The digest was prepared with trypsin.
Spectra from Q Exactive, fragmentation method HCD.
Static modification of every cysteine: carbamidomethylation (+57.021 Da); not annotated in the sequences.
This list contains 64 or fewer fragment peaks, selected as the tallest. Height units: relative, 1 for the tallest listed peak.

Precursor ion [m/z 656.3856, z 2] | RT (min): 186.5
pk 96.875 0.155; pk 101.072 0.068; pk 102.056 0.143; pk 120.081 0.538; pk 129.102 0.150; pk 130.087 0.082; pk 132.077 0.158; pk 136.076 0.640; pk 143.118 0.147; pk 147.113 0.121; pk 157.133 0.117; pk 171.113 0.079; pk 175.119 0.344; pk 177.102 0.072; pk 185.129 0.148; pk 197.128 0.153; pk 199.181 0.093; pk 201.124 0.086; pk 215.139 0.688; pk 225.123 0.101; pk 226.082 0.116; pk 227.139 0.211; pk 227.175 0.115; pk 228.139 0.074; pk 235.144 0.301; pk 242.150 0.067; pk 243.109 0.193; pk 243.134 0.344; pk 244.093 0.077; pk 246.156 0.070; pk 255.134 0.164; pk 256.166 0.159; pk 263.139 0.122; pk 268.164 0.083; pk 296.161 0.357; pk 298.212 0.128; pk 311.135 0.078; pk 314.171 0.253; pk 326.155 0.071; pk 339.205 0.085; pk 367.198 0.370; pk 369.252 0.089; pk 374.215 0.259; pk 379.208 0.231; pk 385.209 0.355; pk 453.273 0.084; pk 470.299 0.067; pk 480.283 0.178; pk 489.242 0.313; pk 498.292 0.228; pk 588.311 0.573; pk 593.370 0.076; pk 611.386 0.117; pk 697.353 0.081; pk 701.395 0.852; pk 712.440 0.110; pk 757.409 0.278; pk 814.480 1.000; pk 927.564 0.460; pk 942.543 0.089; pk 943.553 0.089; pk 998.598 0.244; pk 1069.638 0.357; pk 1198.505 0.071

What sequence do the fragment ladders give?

Neutral mass 1310.757 Da (precursor m/z 656.3856, 2+).

y ladder, starting at 19.018 for water plus a proton, read from the C-terminus:
y1 175.119: +156.101 = R
y2 246.156: +71.037 = A
y3 374.215: +128.059 = Q
y4 489.242: +115.027 = D
y5 588.311: +99.069 = V
y6 701.395: +113.084 = L/I
y7 814.480: +113.085 = L/I
y8 927.564: +113.084 = L/I
y9 998.598: +71.034 = A
y10 1069.638: +71.040 = A
Gap between the last y ion and the whole peptide (MH+): 242.13 = a gap, perhaps E + L/I, or K + N

b ions in order from the N-terminus, measured from a proton (1.007):
b2 243.134: +242.127 = a gap, perhaps E + L/I, or K + N
b3 314.171: +71.037 = A
b4 385.209: +71.038 = A
b5 498.292: +113.083 = L/I

Sequence with mass gaps: [242.127 Da]AALLLVDQAR. Each L may be isoleucine.

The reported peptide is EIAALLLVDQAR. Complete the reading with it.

The gap of 242.127 is EI, calculated 242.127.
The peptide's calculated mass is 1310.756 Da.

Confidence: 0.99
Ion assignments: {"immonium Q": 101.072, "a(1)": 102.056, "int(IA-CO)": 157.133, "y(1)": 175.119, "int(IA)": 185.129, "int(LL-CO)": 199.181, "a(2)": 215.139, "b(2)-H2O": 225.123, "int(LL)": 227.175, "b(2)": 243.134, "int(DQ)": 244.093, "y(2)": 246.156, "int(IAA)": 256.166, "b(3)-H2O": 296.161, "int(ALL)": 298.212, "b(3)": 314.171, "b(4)-H2O": 367.198, "int(IAAL)": 369.252, "y(3)": 374.215, "b(4)": 385.209, "a(5)": 470.299, "b(5)-H2O": 480.283, "y(4)": 489.242, "b(5)": 498.292, "y(5)": 588.311, "b(6)-H2O": 593.370, "y(6)": 701.395, "y(7)": 814.480, "y(8)": 927.564, "y(9)": 998.598, "y(10)": 1069.638}